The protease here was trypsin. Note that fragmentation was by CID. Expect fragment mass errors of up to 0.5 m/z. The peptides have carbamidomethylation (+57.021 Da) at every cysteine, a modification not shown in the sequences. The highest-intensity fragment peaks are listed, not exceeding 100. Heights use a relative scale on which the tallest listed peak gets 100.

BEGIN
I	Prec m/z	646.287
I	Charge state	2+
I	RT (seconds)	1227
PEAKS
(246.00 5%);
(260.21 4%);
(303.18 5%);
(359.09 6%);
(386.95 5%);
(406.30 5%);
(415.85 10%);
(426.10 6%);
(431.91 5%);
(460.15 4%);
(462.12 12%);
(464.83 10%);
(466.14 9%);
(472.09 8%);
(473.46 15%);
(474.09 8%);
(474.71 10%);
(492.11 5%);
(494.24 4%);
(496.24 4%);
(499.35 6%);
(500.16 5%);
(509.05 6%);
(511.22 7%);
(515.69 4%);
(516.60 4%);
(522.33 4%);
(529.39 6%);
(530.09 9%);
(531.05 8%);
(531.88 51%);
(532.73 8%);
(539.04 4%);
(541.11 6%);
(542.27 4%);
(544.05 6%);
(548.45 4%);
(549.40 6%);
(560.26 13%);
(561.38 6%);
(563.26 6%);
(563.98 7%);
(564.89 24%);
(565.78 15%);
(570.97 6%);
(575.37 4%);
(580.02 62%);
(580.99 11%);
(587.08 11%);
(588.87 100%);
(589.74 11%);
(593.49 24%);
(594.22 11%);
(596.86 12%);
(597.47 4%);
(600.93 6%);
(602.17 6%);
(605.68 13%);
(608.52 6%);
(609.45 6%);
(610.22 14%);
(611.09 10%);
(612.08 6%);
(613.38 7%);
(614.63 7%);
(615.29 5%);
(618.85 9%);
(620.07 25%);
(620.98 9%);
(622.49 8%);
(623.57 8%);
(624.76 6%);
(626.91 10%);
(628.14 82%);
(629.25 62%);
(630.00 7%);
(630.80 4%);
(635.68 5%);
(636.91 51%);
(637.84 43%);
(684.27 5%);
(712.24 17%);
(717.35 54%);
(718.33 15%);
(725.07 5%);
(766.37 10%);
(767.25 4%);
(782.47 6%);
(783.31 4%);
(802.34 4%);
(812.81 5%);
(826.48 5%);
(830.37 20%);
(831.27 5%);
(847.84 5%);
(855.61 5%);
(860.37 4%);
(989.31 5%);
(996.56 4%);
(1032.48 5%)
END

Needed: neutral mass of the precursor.
First m/z − 1.00728, then × 2: 1290.559 Da.

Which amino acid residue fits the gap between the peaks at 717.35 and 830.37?
Gap of 113.02 observed, consistent with residue mass 113.08 for leucine or isoleucine (L/I).

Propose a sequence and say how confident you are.
DGSSDIHNYQR (very strong)

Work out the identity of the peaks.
{"y2": 303.18, "y3": 466.14, "y5": 717.35, "y6": 830.37, "y6^2+": 415.85, "y7^2+": 473.46, "y8": 1032.48, "y9^2+": 560.26, "y10^2+": 588.87, "b5": 462.12, "b7": 712.24, "b9": 989.31, "y4-17": 563.26, "a7": 684.27, "precursor-18^2+": 636.91, "y5 M+1": 718.33, "y6 M+1": 831.27}

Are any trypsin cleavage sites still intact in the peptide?
Count: 0.

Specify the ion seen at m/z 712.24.
The annotation at m/z 712.24 is b7, which stands for the first 7 residues (DGSSDIH), charge 1+.

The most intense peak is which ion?
The identity of the m/z 588.87 peak is y10^2+: the last 10 residues (GSSDIHNYQR), charge 2+.